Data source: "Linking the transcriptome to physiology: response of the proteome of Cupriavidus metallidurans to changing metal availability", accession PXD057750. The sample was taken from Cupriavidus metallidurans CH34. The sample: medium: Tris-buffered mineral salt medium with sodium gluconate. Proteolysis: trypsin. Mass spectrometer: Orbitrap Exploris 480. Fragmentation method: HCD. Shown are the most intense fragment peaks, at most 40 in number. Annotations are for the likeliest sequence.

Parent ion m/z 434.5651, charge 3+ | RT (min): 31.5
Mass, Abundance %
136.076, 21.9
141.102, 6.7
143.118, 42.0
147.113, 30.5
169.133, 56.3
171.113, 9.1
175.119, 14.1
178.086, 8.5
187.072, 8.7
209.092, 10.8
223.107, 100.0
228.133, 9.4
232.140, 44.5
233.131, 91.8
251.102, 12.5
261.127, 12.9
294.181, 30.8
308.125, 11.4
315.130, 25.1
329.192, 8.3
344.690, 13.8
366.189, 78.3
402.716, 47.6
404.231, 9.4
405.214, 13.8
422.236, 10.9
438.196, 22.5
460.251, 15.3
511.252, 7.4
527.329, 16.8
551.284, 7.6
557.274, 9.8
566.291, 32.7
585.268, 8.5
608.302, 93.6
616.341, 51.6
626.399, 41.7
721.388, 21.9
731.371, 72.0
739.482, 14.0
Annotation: {"y_1+": 175.119, "y_5++": 344.690, "y_10++": 566.291, "b_2+": 171.113, "b_3+": 228.133, "a_2+": 143.118}
Best hit: AVGAVTDEDLRR (prob. 0.90)
Modified residues: none | Formula: C53H92N18O20 | Error: -0.0 ppm | Matched intensity: 11% | Bond coverage: 4 of 11 | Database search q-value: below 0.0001
Apparently also in the isolation window: KIVVVPGR [z=2] - y_2+ 232.140, y_3+ 329.192, y_5+ 527.329, y_6+ 626.399, y_7+ 739.482